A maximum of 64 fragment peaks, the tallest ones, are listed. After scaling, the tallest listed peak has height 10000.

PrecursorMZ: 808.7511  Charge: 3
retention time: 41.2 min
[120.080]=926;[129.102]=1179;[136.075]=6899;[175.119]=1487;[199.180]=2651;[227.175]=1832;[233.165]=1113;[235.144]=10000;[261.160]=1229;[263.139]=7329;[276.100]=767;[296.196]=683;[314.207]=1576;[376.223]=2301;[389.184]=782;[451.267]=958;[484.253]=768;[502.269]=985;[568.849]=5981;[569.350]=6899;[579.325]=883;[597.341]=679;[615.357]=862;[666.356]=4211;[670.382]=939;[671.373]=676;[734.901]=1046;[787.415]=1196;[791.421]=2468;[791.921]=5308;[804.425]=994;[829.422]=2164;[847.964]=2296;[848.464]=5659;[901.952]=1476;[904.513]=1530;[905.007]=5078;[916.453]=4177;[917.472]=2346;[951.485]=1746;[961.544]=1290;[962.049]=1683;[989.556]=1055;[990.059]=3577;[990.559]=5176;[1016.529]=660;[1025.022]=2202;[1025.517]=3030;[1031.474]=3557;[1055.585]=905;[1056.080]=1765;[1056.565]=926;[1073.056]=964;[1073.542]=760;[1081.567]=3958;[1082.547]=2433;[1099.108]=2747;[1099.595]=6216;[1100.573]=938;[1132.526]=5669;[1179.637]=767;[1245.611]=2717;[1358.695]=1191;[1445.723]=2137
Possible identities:
* YVLFVNDKSLLTDSYSQYLR, almost certain, 99%
Mods: none | Monoisotopic mass: 2423.2373 Da | Mass error: -2.4 ppm
Peak identities: 120.080: imm(F) | 136.075: imm(Y) | 175.119: y1 | 199.180: LL-CO internal | 227.175: LL internal | 233.165: LF-CO internal | 235.144: a2 | 261.160: LF internal | 263.139: b2 | 296.196: SLL-H2O internal | 314.207: SLL internal | 376.223: b3 | 451.267: y3 | 579.325: y4 | 666.356: y5 | 787.415: y13²⁺ | 829.422: y6 | 901.952: y15²⁺ | 916.453: y7 | 951.485: y16²⁺ | 1025.022: y17²⁺ | 1025.517: y17²⁺ isotope | 1031.474: y8 | 1073.056: y18-NH3²⁺ | 1081.567: y18²⁺ | 1132.526: y9 | 1179.637: b10 | 1245.611: y10 | 1358.695: y11 | 1445.723: y12

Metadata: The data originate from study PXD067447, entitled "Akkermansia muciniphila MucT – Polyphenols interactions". organism=Akkermansia muciniphila ATCC BAA-835. Conditions of this sample: strain: MucT (ATCC BAA-835); material: cells; medium: basal medium; treatment: vehicle control; time: 12 h. Digestion was done with trypsin. Fragmentation: HCD; instrument: Orbitrap Exploris 480.